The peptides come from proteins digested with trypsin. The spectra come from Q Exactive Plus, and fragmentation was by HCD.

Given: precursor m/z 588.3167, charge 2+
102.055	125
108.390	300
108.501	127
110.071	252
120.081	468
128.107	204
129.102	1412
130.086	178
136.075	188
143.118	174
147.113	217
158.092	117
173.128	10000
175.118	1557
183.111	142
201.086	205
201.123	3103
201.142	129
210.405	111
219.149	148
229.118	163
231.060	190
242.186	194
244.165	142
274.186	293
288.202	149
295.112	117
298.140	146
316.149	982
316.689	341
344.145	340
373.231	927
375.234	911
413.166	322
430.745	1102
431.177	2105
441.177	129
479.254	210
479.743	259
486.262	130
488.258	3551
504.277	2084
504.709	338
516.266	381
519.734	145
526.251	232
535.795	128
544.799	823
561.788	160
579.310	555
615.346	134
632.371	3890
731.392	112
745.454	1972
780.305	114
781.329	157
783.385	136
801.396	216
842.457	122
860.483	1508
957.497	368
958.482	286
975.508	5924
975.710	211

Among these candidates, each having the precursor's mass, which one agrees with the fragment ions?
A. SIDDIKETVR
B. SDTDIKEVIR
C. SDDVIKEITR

A. b and y ions with a match: 17 for A, 3 for B and 2 for C.

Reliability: 0.99
Explained peaks: 102.055 is imm E, 158.092 is y(1)-NH3, 173.128 is a(2), 175.118 is y(1), 183.111 is b(2)-H2O, 201.123 is b(2), 229.118 is int. ID, 231.060 is int. DD, 242.186 is int. IK, 274.186 is y(2), 298.140 is b(3)-H2O, 316.149 is b(3), 316.689 is y(5)^2+, 344.145 is int. IDD, 373.231 is y(6)^2+, 375.234 is y(3), 413.166 is b(4)-H2O, 430.745 is y(7)^2+, 431.177 is b(4), 479.254 is y(8)-H2O^2+, 479.743 is y(8)-NH3^2+, 486.262 is y(4)-H2O, 488.258 is y(8)^2+, 504.277 is y(4), 526.251 is b(5)-H2O, 535.795 is y(9)-H2O^2+, 544.799 is y(9)^2+, 579.310 is precursor-H2O^2+, 615.346 is y(5)-NH3, 632.371 is y(5), 745.454 is y(6), 783.385 is b(7)-H2O, 801.396 is b(7), 860.483 is y(7), 957.497 is y(8)-H2O, 958.482 is y(8)-NH3, 975.508 is y(8)